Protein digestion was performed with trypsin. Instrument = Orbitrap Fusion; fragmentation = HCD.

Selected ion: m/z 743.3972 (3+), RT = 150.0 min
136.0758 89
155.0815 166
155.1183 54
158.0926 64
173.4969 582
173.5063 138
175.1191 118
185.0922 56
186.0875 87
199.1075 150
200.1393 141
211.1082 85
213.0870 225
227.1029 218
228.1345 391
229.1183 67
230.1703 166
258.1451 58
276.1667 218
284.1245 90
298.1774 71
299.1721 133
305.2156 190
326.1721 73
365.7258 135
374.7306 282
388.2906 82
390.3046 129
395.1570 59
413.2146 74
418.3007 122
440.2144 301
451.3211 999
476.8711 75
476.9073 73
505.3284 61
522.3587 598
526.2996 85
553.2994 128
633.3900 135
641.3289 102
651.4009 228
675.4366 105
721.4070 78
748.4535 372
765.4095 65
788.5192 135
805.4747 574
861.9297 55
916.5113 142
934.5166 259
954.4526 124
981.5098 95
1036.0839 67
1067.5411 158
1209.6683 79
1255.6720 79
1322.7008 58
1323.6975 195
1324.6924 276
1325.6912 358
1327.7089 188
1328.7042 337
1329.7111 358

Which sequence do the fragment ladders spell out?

The precursor, m/z 743.3972 with charge state 3+, has neutral mass 2227.170 Da.

Here is the y series, read from the C-terminus and starting from water plus a proton (19.018):
y1 451.3211: +432.3033 = K(+304.21)
y2 522.3587: +71.0376 = A
y3 651.4009: +129.0422 = E
y4 748.4535: +97.0526 = P
y5 805.4747: +57.0212 = G
y6 934.5166: +129.0419 = E
The whole peptide (MH+) lies 1293.66 above the last y ion, matching residues not identified by this step

Series: b; read from: N-terminus; start: a proton (1.007):
b2 228.1345: +227.1272 = a gap consistent with A + R, or L/I + N, or Q + V
b3 299.1721: +71.0376 = A
b4 413.2146: +114.0425 = N
b5 526.2996: +113.0850 = L/I
b6 641.3289: +115.0293 = D
b(n) 954.4526: +313.1237 = residues not identified by this step
b(n) 1067.5411: +113.0885 = L/I

Given the precursor mass, the b ion at 1067.5411 and the y ion at 934.5166 break bonds that are 227.13 apart: a gap consistent with A + R, or L/I + N, or Q + V

Result: [227.1272]ANLD[313.1237]L[227.13]EGPEAK[TMTpro], incomplete where a mass is shown. Any L could be I.

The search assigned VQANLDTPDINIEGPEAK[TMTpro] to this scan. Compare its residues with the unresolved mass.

227.1272 Da is VQ, whose residues add up to 227.127.
313.1237 Da is TPD, whose residues add up to 313.127.
227.13 Da is NI, whose residues add up to 227.127.
The whole peptide comes to 2227.166 Da, against 2227.170 measured.

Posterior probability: 0.99
Peak assignments: 155.0815: internal GP, 158.0926: internal AN-CO, 185.0922: internal PD-CO, 186.0875: internal AN, 199.1075: internal TP, 200.1393: a2, 211.1082: b2-NH3, 213.0870: internal PD, 227.1029: internal PE, 228.1345: b2, 229.1183: internal LD, 284.1245: internal EGP, 299.1721: b3, 305.2156: tag ion, 326.1721: internal PDI, 365.7258: y4-H2O^2+, 374.7306: y4^2+, 413.2146: b4, 440.2144: internal PDIN, 451.3211: y1, 505.3284: y2-NH3, 522.3587: y2, 526.2996: b5, 553.2994: internal PDINI, 633.3900: y3-H2O, 641.3289: b6, 651.4009: y3, 748.4535: y4, 805.4747: y5, 916.5113: y6-H2O, 934.5166: y6, 954.4526: b9, 1067.5411: b10